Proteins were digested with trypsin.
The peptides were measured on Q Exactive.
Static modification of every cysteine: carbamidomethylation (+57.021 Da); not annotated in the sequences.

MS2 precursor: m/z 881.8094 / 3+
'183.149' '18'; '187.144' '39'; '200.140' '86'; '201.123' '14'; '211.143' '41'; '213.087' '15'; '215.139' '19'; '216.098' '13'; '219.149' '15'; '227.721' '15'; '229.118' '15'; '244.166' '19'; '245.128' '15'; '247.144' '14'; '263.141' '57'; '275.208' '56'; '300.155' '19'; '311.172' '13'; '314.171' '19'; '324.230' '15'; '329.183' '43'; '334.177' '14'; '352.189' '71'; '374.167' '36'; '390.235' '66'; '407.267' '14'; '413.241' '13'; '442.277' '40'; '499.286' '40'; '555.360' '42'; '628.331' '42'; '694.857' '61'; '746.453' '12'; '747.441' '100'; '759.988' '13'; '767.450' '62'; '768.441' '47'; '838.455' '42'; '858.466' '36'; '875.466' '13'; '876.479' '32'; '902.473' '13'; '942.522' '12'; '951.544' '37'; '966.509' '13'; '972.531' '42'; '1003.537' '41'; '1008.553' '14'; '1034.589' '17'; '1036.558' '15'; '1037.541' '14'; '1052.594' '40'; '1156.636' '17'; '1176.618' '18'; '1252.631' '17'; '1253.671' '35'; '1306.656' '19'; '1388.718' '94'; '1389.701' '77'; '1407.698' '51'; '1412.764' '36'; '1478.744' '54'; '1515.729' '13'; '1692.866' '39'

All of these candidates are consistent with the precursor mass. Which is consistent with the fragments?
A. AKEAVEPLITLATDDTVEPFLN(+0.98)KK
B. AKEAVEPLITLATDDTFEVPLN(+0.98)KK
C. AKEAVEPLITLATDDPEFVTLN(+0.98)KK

(A)

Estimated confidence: 0.98
Ion assignments:
- internal PL-CO, 183.149
- internal IT-CO, 187.144
- b2, 200.140
- internal TV, 201.123
- internal PL, 211.143
- internal IT, 215.139
- internal VE, 229.118
- internal PF, 245.128
- y2, 275.208
- internal EAV, 300.155
- b3-H2O, 311.172
- internal PLI, 324.230
- b3, 329.183
- y3, 390.235
- b5, 499.286
- b6, 628.331
- y6, 747.441
- b8, 838.455
- y7-H2O, 858.466
- b17-H2O++, 875.466
- y7, 876.479
- b9, 951.544
- y18++, 1008.553
- b10-H2O, 1034.589
- b10, 1052.594
- y11, 1306.656
- y12-H2O, 1389.701
- y12, 1407.698
- y13, 1478.744
- y15, 1692.866